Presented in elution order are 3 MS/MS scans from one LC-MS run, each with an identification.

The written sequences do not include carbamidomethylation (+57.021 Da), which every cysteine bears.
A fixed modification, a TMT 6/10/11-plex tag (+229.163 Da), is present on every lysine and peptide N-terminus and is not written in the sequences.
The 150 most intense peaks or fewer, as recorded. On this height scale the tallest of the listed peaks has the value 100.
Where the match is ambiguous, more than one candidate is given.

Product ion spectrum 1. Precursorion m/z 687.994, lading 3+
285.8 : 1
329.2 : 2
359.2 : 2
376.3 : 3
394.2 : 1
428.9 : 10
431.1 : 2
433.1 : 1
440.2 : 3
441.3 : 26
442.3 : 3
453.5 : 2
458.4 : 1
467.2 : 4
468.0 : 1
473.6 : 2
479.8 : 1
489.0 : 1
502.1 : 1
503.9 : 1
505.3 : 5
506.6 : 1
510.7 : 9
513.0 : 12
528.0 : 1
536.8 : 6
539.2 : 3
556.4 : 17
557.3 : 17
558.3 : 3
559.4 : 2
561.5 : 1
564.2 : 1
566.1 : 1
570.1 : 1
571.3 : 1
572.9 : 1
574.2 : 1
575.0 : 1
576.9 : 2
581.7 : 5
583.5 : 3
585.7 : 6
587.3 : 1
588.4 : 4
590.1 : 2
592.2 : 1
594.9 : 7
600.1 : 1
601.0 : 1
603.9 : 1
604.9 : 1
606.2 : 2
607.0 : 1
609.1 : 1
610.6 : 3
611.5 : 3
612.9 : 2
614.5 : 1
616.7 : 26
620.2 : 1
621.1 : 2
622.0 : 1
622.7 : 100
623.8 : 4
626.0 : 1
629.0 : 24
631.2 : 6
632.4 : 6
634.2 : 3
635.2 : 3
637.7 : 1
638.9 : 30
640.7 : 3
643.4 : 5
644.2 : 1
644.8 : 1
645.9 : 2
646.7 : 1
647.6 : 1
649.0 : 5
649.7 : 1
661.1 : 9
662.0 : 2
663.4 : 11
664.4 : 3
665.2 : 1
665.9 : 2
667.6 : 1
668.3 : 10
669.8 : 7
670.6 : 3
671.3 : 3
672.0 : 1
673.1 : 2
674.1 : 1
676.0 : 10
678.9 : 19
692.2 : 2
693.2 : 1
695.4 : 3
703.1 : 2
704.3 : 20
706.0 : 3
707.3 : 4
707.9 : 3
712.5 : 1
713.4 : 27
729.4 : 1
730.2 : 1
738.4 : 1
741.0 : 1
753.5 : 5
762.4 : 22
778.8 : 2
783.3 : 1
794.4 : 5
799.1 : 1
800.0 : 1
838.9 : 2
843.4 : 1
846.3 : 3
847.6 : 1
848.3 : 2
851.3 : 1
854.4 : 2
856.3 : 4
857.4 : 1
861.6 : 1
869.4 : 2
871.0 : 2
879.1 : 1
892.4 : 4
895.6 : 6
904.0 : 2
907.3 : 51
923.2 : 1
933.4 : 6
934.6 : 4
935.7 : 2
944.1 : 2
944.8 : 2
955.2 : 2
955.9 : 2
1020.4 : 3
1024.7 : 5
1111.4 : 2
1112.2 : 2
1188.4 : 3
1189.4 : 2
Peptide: AAS(+79.97)PYSQRPAS(+79.97)PTAIR [99%]
Modified residues: phosphorylation on S3 and phosphorylation on S11; Elemental formula: C80[13C]4H139N24[15N]O31P2; Matched intensity: 21%
Fragment annotation: 441.3 [b3-H3PO4]; 536.8 [b8-H3PO4(2+)]; 557.3 [y5]; 558.3 [y5 M+1]; 583.5 [y11-H3PO4(2+)]; 621.1 [b10-H3PO4(2+)]; 632.4 [y11(2+)]; 661.1 [b10-H2O(2+)]; 669.8 [b10(2+)]; 704.3 [b11-H3PO4(2+)]; 713.4 [y13-H3PO4(2+)]; 762.4 [y13(2+)]; 794.4 [y8-H3PO4]; 892.4 [y8]; 895.6 [b15-H3PO4(2+)]

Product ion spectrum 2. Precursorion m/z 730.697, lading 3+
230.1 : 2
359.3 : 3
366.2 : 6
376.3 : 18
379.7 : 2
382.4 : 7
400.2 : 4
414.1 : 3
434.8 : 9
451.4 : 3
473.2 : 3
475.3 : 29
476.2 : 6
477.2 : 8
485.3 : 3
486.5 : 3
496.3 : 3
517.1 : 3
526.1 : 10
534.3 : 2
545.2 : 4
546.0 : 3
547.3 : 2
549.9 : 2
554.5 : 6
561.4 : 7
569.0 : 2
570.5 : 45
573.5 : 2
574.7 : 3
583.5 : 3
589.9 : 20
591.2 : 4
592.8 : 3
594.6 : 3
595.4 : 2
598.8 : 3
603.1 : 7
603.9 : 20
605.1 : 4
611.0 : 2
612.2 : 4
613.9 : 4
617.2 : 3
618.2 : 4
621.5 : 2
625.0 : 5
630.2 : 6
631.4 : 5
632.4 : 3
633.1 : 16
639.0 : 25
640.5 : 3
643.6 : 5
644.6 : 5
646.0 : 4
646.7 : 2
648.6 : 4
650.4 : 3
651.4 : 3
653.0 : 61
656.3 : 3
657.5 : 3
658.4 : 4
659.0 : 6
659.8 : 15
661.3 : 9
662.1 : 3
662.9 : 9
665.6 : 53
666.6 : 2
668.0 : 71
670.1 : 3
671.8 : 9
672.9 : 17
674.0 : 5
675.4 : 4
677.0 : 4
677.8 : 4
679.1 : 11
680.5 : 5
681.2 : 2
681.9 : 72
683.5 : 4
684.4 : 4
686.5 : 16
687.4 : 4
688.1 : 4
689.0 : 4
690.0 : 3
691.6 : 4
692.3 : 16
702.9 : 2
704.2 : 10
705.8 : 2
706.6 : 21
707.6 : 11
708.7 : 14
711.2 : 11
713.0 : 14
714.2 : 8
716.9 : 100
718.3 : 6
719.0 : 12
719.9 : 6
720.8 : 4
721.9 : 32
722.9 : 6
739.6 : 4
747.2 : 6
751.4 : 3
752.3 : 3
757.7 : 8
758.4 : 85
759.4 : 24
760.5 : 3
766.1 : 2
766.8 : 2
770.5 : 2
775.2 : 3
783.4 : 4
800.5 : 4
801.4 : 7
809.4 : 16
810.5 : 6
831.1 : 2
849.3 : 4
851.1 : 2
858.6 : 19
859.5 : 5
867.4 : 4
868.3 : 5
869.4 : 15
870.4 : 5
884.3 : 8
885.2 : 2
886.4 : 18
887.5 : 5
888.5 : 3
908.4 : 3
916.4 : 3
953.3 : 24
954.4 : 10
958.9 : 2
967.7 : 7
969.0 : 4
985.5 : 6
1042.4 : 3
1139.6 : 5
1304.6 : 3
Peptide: ETGTEHS(+79.97)PGVQPADVK [90%]
Modified residues: phosphorylation on S7; Elemental formula: C85[13C]8H151N22[15N]2O34P; Matched intensity: 46%
Fragment annotation: 376.3 [y1]; 475.3 [y2]; 476.2 [y2 M+1]; 570.5 [y9(2+)]; 603.9 [b10-H3PO4(2+)]; 618.2 [b4]; 653.0 [b10(2+)]; 661.3 [y4]; 662.1 [y4 M+1]; 668.0 [b11-H3PO4(2+)]; 716.9 [b11(2+)]; 721.9 [y11(2+)]; 747.2 [b5]; 758.4 [y5]; 759.4 [y5 M+1]; 809.4 [b14-H3PO4(2+)]; 858.6 [b14(2+)]; 869.4 [y6-NH3]; 870.4 [y6-NH3 M+1]; 884.3 [b6]; 885.2 [b6 M+1]; 886.4 [y6]; 887.5 [y6 M+1]; 953.3 [b7-H3PO4]; 954.4 [b7-H3PO4 M+1]; 985.5 [y7]; 1139.6 [y9]; 1304.6 [b10]

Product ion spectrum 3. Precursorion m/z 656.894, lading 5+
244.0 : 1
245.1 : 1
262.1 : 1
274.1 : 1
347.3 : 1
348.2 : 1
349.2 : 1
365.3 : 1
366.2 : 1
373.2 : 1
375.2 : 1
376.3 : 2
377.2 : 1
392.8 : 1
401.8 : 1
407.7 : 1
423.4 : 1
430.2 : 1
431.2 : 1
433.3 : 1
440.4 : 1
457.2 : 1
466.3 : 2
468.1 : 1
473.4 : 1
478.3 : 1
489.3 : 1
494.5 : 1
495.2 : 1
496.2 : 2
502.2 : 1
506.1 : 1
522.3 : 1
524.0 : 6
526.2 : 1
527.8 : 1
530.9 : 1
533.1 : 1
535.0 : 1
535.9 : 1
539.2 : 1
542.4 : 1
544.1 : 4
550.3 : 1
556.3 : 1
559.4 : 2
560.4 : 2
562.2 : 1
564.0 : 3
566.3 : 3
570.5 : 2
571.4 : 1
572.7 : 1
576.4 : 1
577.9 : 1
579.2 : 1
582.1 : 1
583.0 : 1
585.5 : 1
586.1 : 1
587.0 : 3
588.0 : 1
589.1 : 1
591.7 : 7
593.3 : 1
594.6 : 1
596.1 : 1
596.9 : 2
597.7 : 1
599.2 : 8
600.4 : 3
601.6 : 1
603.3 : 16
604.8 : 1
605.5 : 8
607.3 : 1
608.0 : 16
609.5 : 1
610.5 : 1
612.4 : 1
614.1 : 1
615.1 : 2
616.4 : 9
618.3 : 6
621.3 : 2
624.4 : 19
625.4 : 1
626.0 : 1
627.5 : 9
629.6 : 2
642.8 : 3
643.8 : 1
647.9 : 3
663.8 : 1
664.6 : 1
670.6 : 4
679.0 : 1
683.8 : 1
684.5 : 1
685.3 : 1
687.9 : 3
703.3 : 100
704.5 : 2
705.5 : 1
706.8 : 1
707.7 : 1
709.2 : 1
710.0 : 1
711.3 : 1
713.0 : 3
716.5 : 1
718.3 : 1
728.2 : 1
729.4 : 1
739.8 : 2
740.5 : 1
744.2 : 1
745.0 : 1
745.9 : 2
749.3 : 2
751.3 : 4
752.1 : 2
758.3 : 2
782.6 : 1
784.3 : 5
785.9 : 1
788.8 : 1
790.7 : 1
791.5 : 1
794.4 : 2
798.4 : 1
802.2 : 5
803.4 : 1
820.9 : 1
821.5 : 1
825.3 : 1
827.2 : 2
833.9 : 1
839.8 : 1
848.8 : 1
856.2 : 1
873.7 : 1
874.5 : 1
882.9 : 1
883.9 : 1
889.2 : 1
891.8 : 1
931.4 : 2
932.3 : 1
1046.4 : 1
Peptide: AEGEWEDQEALDYFS(+79.97)DKES(+79.97)GK [85%] / AEGEWEDQEALDY(+79.97)FSDKES(+79.97)GK [10%]
The doubt is over which residue is modified.
Modified residues: phosphorylation on S15 and phosphorylation on S19; Elemental formula: C129[13C]12H211N28[15N]3O54P2; Matched intensity: 35%
Fragment annotation, taking the likeliest candidate: 376.3 [y1]; 377.2 [y1 M+1]; 616.4 [b4]; 627.5 [y12-H3PO4(3+)]; 687.9 [b10(2+)]; 703.3 [y13(3+)]; 931.4 [b6]; 932.3 [b6 M+1]

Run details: Organism: Homo sapiens. Enzyme: trypsin. Fragmentation: CID; instrument: Orbitrap Fusion Lumos. Expect fragment mass errors of up to 0.5 m/z.